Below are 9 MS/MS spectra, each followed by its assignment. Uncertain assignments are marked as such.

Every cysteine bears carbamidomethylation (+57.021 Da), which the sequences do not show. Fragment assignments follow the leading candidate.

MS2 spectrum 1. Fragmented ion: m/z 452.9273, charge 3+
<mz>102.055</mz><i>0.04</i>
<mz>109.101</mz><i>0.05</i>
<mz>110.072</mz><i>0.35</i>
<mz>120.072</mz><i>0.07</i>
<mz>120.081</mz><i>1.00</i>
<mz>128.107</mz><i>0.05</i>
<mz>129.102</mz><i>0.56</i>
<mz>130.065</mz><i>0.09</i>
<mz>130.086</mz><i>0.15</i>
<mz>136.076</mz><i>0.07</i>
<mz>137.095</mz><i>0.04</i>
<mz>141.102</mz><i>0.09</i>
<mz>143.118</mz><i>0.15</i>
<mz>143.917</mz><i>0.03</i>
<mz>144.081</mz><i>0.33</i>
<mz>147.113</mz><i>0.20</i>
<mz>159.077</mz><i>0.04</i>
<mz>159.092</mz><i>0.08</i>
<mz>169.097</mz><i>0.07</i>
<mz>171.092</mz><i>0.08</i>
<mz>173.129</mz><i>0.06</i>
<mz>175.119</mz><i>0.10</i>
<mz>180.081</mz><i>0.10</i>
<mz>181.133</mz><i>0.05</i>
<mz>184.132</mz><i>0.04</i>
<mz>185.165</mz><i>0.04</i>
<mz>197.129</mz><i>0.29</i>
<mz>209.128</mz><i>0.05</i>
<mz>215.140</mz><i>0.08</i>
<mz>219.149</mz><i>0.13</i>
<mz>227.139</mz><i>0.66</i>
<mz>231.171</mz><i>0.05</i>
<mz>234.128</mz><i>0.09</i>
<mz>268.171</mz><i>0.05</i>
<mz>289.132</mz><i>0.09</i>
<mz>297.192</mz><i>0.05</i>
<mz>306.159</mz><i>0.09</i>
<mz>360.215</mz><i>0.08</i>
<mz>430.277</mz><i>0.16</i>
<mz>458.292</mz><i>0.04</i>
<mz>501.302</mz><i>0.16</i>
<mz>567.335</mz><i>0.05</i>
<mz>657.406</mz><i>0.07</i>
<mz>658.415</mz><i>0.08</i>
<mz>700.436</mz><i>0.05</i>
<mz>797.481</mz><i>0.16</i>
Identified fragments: none
ID: unknown

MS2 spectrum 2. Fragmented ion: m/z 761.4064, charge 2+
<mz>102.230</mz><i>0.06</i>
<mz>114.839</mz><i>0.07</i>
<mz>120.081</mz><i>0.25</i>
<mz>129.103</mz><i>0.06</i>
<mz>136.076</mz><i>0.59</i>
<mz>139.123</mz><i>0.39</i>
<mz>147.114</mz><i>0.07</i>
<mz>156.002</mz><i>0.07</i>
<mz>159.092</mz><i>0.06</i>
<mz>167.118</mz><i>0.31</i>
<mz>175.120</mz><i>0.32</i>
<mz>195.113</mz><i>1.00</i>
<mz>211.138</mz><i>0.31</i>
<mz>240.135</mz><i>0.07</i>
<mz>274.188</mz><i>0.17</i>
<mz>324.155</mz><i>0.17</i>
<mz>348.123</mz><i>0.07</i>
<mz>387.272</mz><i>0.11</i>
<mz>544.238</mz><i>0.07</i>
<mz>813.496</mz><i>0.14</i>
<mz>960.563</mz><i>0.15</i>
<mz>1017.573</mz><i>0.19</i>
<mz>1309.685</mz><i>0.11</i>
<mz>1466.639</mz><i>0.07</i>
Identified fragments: none
ID: no reliable match

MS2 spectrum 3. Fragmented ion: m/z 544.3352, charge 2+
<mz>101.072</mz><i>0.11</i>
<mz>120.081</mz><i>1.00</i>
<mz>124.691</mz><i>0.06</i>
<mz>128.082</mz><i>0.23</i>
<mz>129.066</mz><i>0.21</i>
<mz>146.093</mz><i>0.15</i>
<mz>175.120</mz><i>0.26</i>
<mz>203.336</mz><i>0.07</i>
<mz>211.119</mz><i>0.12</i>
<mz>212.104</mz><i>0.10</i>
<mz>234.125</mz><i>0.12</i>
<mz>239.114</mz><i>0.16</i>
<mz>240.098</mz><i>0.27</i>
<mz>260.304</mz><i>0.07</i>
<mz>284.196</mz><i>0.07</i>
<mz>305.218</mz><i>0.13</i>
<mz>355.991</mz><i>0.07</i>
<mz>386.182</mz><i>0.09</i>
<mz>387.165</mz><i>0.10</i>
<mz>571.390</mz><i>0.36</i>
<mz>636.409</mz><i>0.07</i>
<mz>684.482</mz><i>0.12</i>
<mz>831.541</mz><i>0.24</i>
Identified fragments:
175.120 y1
571.390 y5
684.482 y6
831.541 y7
239.114 b2-18
240.098 b2-17
386.182 b3-18
387.165 b3-17
101.072 a1
284.196 internal-LGL
120.081 F immonium
ID: QQFLGLILR
Confidence in the match: 0.95
Precursor error: +0.8 ppm; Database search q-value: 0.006

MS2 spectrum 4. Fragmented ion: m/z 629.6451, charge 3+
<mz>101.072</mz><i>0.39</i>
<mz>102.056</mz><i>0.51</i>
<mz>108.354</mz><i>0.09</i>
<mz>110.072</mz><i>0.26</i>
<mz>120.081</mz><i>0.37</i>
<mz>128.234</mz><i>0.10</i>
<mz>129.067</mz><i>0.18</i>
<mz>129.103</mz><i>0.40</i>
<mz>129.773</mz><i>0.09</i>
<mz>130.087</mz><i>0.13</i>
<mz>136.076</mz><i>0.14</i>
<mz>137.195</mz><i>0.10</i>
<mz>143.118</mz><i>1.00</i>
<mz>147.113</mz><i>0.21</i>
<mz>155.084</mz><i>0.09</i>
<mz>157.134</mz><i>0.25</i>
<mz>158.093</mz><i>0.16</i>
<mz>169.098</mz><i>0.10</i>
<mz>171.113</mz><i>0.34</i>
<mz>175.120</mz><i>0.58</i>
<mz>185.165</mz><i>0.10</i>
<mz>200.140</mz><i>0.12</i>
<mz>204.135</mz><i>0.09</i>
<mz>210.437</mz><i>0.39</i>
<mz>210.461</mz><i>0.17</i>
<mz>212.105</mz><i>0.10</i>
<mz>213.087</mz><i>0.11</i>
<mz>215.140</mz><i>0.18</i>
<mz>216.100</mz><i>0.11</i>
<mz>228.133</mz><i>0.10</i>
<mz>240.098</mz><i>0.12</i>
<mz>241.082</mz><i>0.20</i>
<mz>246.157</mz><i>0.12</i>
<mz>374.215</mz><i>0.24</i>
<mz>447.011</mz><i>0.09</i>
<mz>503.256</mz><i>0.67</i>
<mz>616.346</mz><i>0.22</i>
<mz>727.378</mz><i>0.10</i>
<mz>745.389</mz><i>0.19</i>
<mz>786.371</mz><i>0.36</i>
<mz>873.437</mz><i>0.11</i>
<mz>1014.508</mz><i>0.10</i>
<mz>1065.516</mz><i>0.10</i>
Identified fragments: none
ID: no reliable match

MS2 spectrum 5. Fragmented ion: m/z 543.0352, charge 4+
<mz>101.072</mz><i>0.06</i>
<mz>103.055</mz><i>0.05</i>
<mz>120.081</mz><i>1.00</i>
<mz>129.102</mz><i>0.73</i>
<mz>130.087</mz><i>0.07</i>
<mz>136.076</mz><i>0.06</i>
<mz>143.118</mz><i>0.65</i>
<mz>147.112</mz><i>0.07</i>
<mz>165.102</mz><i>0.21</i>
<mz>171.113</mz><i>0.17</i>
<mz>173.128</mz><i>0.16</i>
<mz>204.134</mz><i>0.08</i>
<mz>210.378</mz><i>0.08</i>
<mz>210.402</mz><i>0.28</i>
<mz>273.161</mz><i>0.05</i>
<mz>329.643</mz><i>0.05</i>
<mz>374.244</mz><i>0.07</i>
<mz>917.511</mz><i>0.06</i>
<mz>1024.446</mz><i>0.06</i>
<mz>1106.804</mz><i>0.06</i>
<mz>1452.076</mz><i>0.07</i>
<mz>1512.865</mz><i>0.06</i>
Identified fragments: none
ID: no reliable match

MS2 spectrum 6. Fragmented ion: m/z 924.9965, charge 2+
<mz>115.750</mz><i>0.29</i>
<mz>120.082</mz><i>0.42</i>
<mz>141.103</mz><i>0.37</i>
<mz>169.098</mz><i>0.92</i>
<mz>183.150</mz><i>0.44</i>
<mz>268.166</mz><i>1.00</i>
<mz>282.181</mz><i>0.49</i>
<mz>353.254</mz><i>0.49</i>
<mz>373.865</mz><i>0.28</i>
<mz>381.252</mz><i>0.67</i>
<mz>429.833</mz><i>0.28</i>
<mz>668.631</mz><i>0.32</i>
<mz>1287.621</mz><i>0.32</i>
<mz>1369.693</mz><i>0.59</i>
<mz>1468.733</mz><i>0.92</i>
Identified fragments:
1369.693 y13
1468.733 y14
282.181 b3
381.252 b4
183.150 a2
353.254 a4
268.166 internal-PAV
ID: LPAVVGVDLGAEGYAVYR
Confidence in the match: 0.60
Could also be: anything else (prob. 0.40)

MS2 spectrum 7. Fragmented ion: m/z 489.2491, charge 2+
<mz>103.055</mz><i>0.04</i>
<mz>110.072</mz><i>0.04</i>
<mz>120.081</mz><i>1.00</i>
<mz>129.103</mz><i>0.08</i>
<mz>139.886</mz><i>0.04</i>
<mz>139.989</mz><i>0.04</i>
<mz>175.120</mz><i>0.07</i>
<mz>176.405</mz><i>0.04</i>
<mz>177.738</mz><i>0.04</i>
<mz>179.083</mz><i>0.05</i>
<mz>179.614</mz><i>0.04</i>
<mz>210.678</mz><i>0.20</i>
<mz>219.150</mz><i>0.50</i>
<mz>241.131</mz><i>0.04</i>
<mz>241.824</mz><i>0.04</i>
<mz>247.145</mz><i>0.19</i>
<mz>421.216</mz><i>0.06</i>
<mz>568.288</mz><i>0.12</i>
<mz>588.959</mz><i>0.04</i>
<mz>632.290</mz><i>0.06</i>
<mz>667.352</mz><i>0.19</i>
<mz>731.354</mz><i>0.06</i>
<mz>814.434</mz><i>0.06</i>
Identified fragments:
175.120 y1
632.290 y4
731.354 y5
247.145 b2
421.216 y3-64
568.288 y4-64
667.352 y5-64
219.150 a2
120.081 F immonium
ID: VFVFYM[Oxidation]R
Confidence in the match: 0.45
Could also be: anything else (prob. 0.55)

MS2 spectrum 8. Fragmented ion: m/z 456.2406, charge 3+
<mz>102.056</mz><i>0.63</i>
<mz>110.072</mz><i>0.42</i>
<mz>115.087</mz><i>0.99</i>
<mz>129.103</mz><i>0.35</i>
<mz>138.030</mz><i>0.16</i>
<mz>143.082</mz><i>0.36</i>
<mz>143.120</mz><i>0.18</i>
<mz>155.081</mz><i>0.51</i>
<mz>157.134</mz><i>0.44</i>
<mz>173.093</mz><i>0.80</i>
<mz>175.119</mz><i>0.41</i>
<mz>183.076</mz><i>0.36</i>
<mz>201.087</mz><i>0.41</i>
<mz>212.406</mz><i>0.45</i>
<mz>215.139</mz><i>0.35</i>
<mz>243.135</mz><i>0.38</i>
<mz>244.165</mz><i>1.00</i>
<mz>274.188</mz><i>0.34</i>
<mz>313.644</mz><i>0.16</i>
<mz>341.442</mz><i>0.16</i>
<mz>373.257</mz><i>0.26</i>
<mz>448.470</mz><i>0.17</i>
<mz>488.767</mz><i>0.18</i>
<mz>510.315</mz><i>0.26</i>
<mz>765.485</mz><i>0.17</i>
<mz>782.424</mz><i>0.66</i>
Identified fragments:
175.119 y1
274.188 y2
373.257 y3
510.315 y4
782.424 y8
143.082 b2
115.087 a2
102.056 E immonium
110.072 H immonium
ID: AAIEAEGGSAHVVR
Confidence in the match: 0.90
Precursor error: -0.1 ppm; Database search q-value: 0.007

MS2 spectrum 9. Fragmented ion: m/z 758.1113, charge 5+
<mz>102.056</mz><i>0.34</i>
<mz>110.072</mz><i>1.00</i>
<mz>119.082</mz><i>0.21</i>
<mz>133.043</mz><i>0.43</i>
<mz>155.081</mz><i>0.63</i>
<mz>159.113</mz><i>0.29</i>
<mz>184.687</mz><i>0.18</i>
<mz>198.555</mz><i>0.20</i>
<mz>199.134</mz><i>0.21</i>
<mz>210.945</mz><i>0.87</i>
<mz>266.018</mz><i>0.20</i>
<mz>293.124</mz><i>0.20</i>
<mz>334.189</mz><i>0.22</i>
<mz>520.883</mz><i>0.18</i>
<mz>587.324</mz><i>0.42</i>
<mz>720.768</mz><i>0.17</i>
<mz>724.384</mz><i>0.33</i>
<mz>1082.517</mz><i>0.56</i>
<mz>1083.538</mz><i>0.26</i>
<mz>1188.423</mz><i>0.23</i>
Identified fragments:
587.324 y6
724.384 y7
1082.517 y10
334.189 b3
102.056 E immonium
110.072 H immonium
133.043 C(cam) immonium
ID: VPHWDDCDHCHGNGAEPGSSVETCPTCHGAGQVR
Confidence in the match: 0.60
Could also be: anything else (prob. 0.40)

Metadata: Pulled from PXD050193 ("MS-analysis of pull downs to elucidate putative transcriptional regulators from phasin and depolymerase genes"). The sample is from Cupriavidus necator H16. Proteins were digested with trypsin. The peptides were measured on Q Exactive HF. Peaks come from MaxQuant's processed lists, in which most multiply charged fragments are given as 1+.